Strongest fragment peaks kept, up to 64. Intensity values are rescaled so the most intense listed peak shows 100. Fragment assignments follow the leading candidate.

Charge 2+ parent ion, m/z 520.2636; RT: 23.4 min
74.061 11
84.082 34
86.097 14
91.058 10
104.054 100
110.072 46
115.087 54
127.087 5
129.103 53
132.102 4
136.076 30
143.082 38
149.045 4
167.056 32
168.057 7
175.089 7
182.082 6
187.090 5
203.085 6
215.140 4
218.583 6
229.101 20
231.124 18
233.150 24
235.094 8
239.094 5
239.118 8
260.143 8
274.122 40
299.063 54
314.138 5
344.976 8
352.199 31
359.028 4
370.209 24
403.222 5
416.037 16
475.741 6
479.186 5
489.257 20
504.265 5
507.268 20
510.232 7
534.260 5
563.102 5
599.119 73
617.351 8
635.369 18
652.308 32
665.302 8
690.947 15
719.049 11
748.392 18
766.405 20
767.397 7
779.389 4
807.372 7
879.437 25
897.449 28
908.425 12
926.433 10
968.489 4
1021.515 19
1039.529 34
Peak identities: 132.102 [y1 +L]; 233.150 [y2 +T]; 370.209 [y3 +H]; 507.268 [y4 +H]; 635.369 [y5 +K]; 766.405 [y6 +M]; 897.449 [y7 +M]; 968.489 [y8 +A]; 143.082 [b2 +AA]; 274.122 [b3 +M]; 807.372 [b7]; 908.425 [b8 +T]; 215.140 [y2-H2O]; 352.199 [y3-H2O]; 489.257 [y4-H2O]; 617.351 [y5-H2O]; 748.392 [y6-H2O]; 879.437 [y7-H2O]; 475.741 [y8-H2O 2+]; 652.308 [b6-H2O]; 115.087 [a2]; 175.089 [int AM-CO]; 203.085 [int AM]; 260.143 [int MK]; 403.222 [int KHH]; 504.265 [int KHHT]; 534.260 [int MKHH]; 74.061 [imm. T]; 84.082 [imm. K-NH3]; 86.097 [imm. L/I]; 104.054 [imm. M]; 110.072 [imm. H]
ID: AAMMKHHTL (prob. 99%)
PTMs: none; Molecular formula: C44H74N14O11S2; Theoretical neutral mass: 1038.5103 Da; Error: +2.3 ppm; Matched intensity: 58%; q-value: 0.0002; Organism: Homo sapiens

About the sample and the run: The biological source of the sample is Homo sapiens. Recorded for this sample: extract: MHC class I immunoprecipitated peptides. Digestion protocol: none (no protease). Tandem mass spectra were obtained on orbitrap.